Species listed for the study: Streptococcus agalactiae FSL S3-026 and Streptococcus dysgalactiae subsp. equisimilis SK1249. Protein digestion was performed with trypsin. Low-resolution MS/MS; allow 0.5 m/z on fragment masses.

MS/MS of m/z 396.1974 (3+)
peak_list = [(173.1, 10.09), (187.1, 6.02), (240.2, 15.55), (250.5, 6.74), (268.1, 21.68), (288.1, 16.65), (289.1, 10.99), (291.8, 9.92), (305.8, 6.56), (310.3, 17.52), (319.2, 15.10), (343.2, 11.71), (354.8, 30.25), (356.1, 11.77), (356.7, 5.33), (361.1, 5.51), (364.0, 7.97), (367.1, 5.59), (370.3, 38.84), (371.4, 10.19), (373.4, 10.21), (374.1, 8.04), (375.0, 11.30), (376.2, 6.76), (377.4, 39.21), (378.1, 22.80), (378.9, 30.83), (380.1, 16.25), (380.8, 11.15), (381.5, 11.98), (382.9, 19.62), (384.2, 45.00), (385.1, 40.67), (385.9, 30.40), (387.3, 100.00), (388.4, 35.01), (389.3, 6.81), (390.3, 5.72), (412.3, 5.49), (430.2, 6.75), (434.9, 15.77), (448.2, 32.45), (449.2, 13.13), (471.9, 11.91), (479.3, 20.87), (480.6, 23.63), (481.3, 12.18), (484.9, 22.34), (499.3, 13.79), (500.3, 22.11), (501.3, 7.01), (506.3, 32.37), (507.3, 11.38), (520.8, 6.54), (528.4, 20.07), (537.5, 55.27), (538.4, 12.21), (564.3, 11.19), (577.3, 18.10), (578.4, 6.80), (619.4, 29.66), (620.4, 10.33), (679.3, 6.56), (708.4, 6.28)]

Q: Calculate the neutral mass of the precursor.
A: 1185.570 Da. Working: subtract the proton mass 1.00728 from the m/z, then multiply by 3.

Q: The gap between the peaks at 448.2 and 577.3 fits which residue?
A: Subtraction gives 129.1, which matches the residue mass of glutamate (E) (129.0).

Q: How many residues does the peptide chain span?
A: 10 residues.

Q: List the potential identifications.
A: LIHDMEETAK, probability 99%

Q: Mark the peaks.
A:
240.2	b4++
305.8	b5++
319.2	y3
354.8	y6++
361.1	b6-H2O++
370.3	b6++
412.3	y7++
430.2	y4-H2O
434.9	b7++
448.2	y4
449.2	y4 isotope
479.3	b4
520.8	b9++
537.5	y9++
577.3	y5
578.4	y5 isotope
708.4	y6

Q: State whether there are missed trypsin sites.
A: None.